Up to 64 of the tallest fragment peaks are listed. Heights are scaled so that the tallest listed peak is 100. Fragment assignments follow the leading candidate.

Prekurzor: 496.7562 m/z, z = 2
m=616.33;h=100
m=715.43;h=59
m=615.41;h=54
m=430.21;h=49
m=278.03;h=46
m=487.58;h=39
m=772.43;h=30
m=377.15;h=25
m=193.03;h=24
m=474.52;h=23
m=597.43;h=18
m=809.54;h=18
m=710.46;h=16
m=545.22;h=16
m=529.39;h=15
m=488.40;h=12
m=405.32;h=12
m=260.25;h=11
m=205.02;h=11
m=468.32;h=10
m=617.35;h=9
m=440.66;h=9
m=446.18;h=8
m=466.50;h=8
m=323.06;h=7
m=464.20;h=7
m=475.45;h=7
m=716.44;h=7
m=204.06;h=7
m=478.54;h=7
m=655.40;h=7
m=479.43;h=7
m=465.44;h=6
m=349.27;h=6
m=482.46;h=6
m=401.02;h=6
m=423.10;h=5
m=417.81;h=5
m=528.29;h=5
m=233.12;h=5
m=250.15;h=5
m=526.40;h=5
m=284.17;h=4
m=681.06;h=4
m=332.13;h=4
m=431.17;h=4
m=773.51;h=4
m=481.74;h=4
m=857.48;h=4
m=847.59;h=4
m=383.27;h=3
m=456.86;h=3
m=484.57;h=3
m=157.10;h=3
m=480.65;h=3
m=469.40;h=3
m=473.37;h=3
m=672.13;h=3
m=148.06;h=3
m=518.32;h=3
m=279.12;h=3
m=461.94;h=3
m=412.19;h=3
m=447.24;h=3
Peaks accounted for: 204.06 y2 | 430.21 y4 | 529.39 y5 | 616.33 y6 | 715.43 y7 | 772.43 y8 | 278.03 b2 | 377.15 b3 | 464.20 b4 | 412.19 y4-H2O | 260.25 b2-H2O | 446.18 b4-H2O | 545.22 b5-H2O | 193.03 a1 | 250.15 a2 | 487.58 precursor-H2O^2 | 431.17 y4 iso1 | 447.24 b4-H2O iso1 | 617.35 y6 iso1 | 716.44 y7 iso1 | 773.51 y8 iso1
Match: (+57.02)-YGVSVPEGK
Conf.: fair
Neutral mass: 991.498 Da

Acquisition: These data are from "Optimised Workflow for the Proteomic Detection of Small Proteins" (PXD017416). The sample analysed here came from Bacillus subtilis subsp. subtilis str. 168. The peptides come from proteins digested with trypsin. Fragmentation was carried out by CID. Expect fragment mass errors of up to 0.5 m/z.